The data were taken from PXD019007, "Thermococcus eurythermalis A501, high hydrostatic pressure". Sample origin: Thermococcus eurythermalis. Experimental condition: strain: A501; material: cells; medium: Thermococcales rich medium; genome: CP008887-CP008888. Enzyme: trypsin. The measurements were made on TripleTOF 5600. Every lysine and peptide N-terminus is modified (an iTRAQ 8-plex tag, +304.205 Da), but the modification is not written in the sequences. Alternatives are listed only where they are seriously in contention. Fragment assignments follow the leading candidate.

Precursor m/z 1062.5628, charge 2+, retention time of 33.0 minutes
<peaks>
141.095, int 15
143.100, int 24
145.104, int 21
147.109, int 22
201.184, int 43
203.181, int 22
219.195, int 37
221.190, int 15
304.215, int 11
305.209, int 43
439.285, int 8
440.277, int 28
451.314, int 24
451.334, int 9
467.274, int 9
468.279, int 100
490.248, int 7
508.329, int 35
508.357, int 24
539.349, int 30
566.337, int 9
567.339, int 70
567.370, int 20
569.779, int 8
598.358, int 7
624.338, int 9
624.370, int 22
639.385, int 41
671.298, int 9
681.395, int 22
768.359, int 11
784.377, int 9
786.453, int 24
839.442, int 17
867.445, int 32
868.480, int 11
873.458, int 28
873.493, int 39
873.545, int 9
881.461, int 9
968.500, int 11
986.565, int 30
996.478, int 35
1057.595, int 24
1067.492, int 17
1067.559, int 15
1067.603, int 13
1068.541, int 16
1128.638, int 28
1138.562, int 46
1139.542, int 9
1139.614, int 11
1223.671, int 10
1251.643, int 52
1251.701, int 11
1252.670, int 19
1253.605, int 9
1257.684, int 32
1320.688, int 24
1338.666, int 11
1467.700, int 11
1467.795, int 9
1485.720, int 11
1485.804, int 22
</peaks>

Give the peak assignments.
a1 at 440.28, y1 at 451.31, b1 at 468.28, a2 at 539.35, b2 at 567.34, b3 at 624.37, y3 at 639.39, b4 at 681.40, y4 at 786.45, b6 at 867.45, y5 at 873.49, a7 at 968.50, y6 at 986.57, b7 at 996.48, y7 at 1057.60, y8 at 1128.64, b9 at 1138.56, b10 at 1251.64, y9 at 1257.68, b11-H2O at 1320.69, b11 at 1338.67

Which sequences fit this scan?
YVGGGEEAAISFMGK 0.99

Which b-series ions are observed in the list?
b1, b2, b3, b4, b6, b7, b9, b10 and b11.

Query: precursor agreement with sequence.
By calculation the m/z is 1062.5664, which means an error of -3.4 ppm.

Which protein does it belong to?
Membrane protein (TEU_05820, A0A097QTR9), residues 257 to 271.

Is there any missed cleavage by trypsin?
The peptide contains none.